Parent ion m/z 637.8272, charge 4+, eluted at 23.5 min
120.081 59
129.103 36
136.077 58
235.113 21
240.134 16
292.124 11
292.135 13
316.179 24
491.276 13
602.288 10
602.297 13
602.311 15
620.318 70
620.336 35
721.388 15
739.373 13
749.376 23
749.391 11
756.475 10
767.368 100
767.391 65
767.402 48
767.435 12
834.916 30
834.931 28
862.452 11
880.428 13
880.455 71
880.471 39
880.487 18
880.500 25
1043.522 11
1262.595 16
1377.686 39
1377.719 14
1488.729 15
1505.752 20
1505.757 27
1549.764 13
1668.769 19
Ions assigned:
mz,ion
1377.686,y12
1505.757,y13
834.916,y14^2
620.318,b6
767.391,b7
880.471,b8
1043.522,b9
1488.729,y13-NH3
316.179,b3-H2O
602.311,b6-H2O
749.376,b7-H2O
862.452,b8-H2O
120.081,imm F
136.077,imm Y
Hits:
1) HPVTGQFLYQDSNWASKVEKLT [possible]
Neutral mass: 2547.280 Da

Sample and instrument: The sample was obtained from Homo sapiens. There was no protease digestion in this experiment. Data acquired on TripleTOF 5600.